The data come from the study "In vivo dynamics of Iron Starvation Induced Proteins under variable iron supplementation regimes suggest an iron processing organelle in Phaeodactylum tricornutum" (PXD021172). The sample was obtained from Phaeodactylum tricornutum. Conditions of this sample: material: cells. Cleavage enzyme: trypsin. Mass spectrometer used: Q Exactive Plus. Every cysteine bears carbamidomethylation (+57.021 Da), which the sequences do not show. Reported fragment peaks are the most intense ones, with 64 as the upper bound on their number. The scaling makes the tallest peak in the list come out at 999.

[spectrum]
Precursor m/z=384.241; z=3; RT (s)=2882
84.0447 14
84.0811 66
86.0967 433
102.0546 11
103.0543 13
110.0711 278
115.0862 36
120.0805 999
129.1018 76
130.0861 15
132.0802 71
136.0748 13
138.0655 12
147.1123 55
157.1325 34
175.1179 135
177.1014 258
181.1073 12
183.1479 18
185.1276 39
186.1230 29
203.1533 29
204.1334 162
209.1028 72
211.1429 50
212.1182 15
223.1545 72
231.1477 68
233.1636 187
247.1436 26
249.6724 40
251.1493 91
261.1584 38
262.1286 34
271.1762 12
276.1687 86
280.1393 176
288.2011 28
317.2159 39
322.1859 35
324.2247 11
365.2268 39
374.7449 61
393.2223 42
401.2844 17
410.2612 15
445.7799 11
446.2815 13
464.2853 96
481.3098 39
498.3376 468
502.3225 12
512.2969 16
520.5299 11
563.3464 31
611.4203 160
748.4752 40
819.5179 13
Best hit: FLAAHLPLIR
Assignment confidence: almost certain
Also possible: n/a
Modifications: none
Backbone bonds with an ion: 9 of 9
Organism: Phaeodactylum tricornutum
Neutral mass: 1149.701 Da
Stretches of unproven order: none
Fragment ions:
  175.1179 y1
  288.2011 y2
  401.2844 y3
  498.3376 y4
  249.6724 y4^2
  611.4203 y5
  748.4752 y6
  374.7449 y6^2
  819.5179 y7
  410.2612 y7^2
  445.7799 y8^2
  502.3225 y9^2
  261.1584 b2
  271.1762 y2-NH3
  481.3098 y4-NH3
  233.1636 a2
  157.1325 int(LA-CO)
  181.1073 int(AH-CO)
  183.1479 int(LP-CO)
  185.1276 int(LA)
  209.1028 int(AH)
  211.1429 int(LP)
  223.1545 int(HL-CO)
  251.1493 int(HL)
  280.1393 int(AAH)
  322.1859 int(AHL)
  324.2247 int(LPL)
  393.2223 int(LAAH)
  86.0967 imm L/I
  110.0711 imm H
  120.0805 imm F